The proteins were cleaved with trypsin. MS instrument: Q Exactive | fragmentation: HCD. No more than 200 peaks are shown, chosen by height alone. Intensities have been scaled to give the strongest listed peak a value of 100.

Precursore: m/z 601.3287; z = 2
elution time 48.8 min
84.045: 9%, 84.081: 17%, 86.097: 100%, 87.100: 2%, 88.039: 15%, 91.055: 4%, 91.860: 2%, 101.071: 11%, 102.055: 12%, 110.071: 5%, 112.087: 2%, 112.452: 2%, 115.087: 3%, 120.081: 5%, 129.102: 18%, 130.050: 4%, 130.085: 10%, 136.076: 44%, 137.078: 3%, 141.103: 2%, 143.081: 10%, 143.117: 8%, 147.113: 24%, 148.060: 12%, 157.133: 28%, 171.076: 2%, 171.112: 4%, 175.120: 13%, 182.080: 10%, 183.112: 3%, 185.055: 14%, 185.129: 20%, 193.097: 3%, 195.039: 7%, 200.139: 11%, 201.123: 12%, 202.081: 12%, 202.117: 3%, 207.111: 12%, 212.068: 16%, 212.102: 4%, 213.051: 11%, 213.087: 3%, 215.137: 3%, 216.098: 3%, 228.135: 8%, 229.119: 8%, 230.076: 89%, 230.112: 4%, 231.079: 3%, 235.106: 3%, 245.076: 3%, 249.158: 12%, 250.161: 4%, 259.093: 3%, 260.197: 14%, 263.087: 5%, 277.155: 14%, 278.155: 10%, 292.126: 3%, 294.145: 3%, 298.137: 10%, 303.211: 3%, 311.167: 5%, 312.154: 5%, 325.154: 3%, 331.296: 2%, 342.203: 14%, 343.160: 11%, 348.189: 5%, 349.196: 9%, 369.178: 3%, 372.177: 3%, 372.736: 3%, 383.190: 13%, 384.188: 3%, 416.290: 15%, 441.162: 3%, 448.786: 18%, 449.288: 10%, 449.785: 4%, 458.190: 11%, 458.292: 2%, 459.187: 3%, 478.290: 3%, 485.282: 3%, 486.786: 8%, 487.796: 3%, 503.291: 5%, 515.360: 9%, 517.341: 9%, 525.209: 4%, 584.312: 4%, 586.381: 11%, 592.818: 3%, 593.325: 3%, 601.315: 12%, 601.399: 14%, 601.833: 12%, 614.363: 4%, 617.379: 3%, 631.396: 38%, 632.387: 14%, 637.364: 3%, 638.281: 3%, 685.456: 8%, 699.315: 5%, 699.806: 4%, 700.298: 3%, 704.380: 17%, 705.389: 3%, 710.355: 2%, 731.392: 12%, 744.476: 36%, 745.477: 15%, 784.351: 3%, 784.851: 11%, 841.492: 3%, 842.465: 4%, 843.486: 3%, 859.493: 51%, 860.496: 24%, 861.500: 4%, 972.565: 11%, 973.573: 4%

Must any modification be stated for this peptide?
No, none to report.

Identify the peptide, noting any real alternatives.
DNLDINTLRK
Assignment confidence: secure, 99%

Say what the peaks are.
y(1) 147.113 | y(2) 303.211 | y(3) 416.290 | y(4) 517.341 | y(5) 631.396 | y(6) 744.476 | y(6)^2+ 372.736 | y(7) 859.493 | y(8) 972.565 | y(8)^2+ 486.786 | b(2) 230.076 | b(3) 343.160 | b(4) 458.190 | y(1)-H2O 129.102 | y(1)-NH3 130.085 | y(5)-NH3 614.363 | y(7)-H2O 841.492 | y(7)-NH3 842.465 | b(2)-H2O 212.068 | b(2)-NH3 213.051 | b(3)-H2O 325.154 | b(4)-NH3 441.162 | a(1) 88.039 | a(2) 202.081 | parent-NH3^2+ 592.818 | int. LD-CO 201.123 | int. TL 215.137 | int. NT 216.098 | int. LD 229.119 | int. NTLR 485.282 | immonium K-NH3 84.081 | immonium L/I 86.097 | immonium R-NH3 112.087 | immonium L/I M+1 87.100 | b(2) M+1 231.079 | parent-NH3^2+ M+1 593.325 | y(6) M+1 745.477 | y(7) M+1 860.496 | y(7) M+2 861.500 | y(8) M+1 973.573